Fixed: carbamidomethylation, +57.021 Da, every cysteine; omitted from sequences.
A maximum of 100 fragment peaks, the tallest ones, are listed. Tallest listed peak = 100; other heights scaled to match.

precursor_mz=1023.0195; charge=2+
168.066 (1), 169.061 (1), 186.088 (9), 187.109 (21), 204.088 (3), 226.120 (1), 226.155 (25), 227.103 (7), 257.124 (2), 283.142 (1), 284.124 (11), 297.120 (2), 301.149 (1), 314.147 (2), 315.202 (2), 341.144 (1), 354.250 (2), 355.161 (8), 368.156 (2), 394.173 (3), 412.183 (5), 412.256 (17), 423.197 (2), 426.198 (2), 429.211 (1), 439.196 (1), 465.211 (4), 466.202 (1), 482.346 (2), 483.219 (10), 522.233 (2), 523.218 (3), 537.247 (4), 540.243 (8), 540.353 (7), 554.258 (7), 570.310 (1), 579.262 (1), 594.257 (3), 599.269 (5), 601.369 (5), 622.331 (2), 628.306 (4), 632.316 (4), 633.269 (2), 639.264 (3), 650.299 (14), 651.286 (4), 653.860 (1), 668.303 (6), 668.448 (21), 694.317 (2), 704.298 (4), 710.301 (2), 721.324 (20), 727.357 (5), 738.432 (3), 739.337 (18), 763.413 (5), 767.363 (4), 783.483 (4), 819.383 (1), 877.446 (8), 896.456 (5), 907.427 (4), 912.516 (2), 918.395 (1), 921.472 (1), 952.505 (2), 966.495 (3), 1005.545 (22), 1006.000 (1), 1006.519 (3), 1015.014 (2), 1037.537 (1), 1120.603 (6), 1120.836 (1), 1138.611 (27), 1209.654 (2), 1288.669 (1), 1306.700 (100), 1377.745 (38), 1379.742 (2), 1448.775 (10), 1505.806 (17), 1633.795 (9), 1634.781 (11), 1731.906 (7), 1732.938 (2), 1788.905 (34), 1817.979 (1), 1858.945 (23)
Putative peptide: GQAGPEGAAPAPEEDKKPKPA, probability 99%
Mods: none
Formula: C88H141N25O31
Calculated monoisotopic mass: 2044.0225 Da
Error: +0.9 ppm
Intensity explained: 77%
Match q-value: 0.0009
Order not shown by the fragments: G1-Q2, P5-E6, P12-E13, P20-A21
Peaks accounted for: 169.061 = b2-NH3 | 186.088 = b2 | 187.109 = y2 | 226.120 = internal AGP | 226.155 = internal KP | 227.103 = internal PE | 257.124 = b3 | 284.124 = internal GPE | 297.120 = b4-NH3 | 314.147 = b4 | 315.202 = y3 | 341.144 = internal GPEG | 354.250 = internal KKP | 355.161 = internal AGPE | 394.173 = b5-NH3 | 412.256 = y4 | 426.198 = internal PEGAA | 482.346 = internal KKPK | 522.233 = b6-H2O | 523.218 = b6-NH3 | 540.243 = b6 | 540.353 = y5 | 579.262 = b7-H2O | 599.269 = internal PEEDK | 639.264 = internal PAPEED | 650.299 = b8-H2O | 651.286 = b8-NH3 | 653.860 = y12^2 | 668.303 = b8 | 668.448 = y6 | 721.324 = b9-H2O | 739.337 = b9 | 783.483 = y7 | 907.427 = b11 | 912.516 = y8 | 921.472 = b19-NH3^2 | 1120.603 = y10-H2O | 1138.611 = y10 | 1209.654 = y11 | 1288.669 = y12-H2O | 1306.700 = y12 | 1377.745 = y13 | 1448.775 = y14 | 1505.806 = y15 | 1633.795 = b17 | 1731.906 = y17 | 1788.905 = y18 | 1858.945 = b19

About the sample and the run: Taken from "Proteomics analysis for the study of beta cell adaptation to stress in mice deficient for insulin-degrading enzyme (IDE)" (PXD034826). Species sampled: Mus musculus. Sample details: strain: NOD; material: pancreatic islets. Digestion of the proteins employed trypsin. Spectra were acquired on timsTOF. The software merged each recognised isotope cluster into one peak at charge 1.